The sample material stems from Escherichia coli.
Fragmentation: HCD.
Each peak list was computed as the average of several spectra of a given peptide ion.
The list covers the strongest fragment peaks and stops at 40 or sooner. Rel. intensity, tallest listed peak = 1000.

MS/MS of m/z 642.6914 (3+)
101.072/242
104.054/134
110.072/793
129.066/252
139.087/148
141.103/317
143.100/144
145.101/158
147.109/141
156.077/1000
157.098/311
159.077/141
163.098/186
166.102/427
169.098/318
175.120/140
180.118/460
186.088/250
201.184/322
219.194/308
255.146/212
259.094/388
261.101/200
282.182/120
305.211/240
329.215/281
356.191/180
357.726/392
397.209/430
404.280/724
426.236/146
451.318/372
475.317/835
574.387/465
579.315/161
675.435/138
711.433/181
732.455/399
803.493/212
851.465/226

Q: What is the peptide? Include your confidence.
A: [+304.2054]-VAVTGAGQSPALDVTVH 0.99

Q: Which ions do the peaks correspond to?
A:
101.072	imm(Q)
110.072	imm(H)
129.066	internal-GA
141.103	internal-PA-CO
156.077	y1
159.077	internal-TG
169.098	internal-PA
186.088	internal-GQ
255.146	y2
282.182	internal-PAL
305.211	cleaved tag
356.191	y3
397.209	internal-PALD
404.280	b1
426.236	y8²⁺
475.317	b2
574.387	b3
675.435	b4
732.455	b5
803.493	b6
851.465	y8